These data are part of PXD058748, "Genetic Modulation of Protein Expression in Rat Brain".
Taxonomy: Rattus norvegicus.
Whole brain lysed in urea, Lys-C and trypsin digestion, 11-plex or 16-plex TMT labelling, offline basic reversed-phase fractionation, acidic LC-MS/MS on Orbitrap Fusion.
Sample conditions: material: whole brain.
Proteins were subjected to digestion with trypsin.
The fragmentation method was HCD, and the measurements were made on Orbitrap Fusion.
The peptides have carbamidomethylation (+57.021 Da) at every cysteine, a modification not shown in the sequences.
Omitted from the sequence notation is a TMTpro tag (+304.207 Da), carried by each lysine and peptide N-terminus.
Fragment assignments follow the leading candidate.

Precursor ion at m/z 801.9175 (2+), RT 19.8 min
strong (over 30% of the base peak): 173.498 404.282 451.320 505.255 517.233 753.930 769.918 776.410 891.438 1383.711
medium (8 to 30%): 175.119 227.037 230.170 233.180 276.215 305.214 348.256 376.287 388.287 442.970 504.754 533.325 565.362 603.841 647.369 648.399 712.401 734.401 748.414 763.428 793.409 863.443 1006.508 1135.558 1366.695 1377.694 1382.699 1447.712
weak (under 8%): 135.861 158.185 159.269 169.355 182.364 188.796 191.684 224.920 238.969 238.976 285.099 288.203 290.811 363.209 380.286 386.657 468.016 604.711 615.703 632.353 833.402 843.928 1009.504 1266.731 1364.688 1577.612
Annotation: 451.320: y1, 565.362: y2, 712.401: y3, 404.282: b1, 533.325: b2, 647.369: b3, 776.410: b4, 891.438: b5, 648.399: y3-CH4SO, 763.428: y4-CH4SO, 1006.508: y6-CH4SO, 1135.558: y7-CH4SO, 376.287: a1, 748.414: a4, 863.443: a5, 769.918: precursor-CH4SO++, 793.409: precursor-NH3++, 305.214: cleaved tag
Candidates:
- VENEDM(+15.99)NK	0.99
Modified residues: oxidation on M6; Theoretical neutral mass: 1601.8216 Da; Error: -0.7 ppm; Explained intensity: 40%; Backbone bonds with an ion: 7 of 7; Residues whose order the peaks leave open: none